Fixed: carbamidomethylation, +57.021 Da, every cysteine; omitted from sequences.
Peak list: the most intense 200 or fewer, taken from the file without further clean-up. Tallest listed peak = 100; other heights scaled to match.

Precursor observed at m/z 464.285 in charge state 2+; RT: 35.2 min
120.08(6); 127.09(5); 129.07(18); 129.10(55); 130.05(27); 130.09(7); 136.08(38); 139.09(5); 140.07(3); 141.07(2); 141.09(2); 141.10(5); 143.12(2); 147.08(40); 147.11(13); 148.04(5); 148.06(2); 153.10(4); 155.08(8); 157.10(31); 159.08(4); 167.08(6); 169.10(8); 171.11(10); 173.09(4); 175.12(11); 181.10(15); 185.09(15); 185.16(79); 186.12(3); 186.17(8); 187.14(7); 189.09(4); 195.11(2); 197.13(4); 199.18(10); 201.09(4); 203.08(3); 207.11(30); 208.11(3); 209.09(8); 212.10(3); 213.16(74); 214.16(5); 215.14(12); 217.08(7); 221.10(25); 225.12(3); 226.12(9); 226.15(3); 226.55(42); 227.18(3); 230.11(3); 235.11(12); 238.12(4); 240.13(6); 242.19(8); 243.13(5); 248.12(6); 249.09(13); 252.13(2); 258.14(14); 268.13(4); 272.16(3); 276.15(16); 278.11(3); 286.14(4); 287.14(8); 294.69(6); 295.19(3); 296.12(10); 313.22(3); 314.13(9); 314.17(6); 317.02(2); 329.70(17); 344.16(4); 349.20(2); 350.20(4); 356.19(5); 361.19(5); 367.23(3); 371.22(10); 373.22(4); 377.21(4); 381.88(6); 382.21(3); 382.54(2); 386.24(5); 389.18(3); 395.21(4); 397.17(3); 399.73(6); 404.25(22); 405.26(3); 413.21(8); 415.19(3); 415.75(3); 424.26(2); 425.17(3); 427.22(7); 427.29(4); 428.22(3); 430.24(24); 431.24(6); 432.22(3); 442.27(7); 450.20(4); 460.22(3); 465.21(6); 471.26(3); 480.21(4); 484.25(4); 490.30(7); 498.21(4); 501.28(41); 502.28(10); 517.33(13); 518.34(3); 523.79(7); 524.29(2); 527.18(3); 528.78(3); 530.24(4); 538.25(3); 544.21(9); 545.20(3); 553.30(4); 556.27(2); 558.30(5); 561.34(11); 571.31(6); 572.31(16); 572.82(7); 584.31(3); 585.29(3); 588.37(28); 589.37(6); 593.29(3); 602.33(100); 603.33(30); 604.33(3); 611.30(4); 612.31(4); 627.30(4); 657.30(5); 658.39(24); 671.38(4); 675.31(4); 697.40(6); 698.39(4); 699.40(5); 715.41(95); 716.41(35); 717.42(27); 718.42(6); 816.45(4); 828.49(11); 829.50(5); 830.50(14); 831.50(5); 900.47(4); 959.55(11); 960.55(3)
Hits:
* VLITAGPTR - 99%
Elemental formula: C41H74N12O12 | Calculated monoisotopic mass: 926.5549 Da | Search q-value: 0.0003 | Protein match: Coenzyme A biosynthesis bifunctional protein CoaBC (coaBC, A0AAE5XBG9)
Annotation: 175.12 y1, 373.22 y3, 430.24 y4, 501.28 y5, 602.33 y6, 715.41 y7, 828.49 y8, 213.16 b2, 427.29 b4, 356.19 y3-17, 413.21 y4-17, 207.11 y4-17(2+), 484.25 y5-17, 584.31 y6-18, 585.29 y6-17, 697.40 y7-18, 698.39 y7-17, 349.20 y7-18(2+), 185.16 a2, 212.10 TAG-18 internal, 226.12 AGP internal, 230.11 TAG internal, 186.17 a2+i, 214.16 b2+i, 431.24 y4+i, 502.28 y5+i, 603.33 y6+i, 604.33 y6+2i, 716.41 y7+i, 829.50 y8+i
Probable co-eluting peptide: M(ox)TPSELEALKEK/3 at m/z 464.57, with 147.11 y1, 249.09 b2, 276.15 y2, 404.25 y3, 517.33 y4, 588.37 y5, 717.42 y6, 830.50 y7, 959.55 y8

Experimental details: The biological source of the sample is Fervidobacterium changbaicum. The sample: strain: CBS-1; genome: CP026721. The proteins were cleaved with trypsin. Acquired on Orbitrap Exploris 480.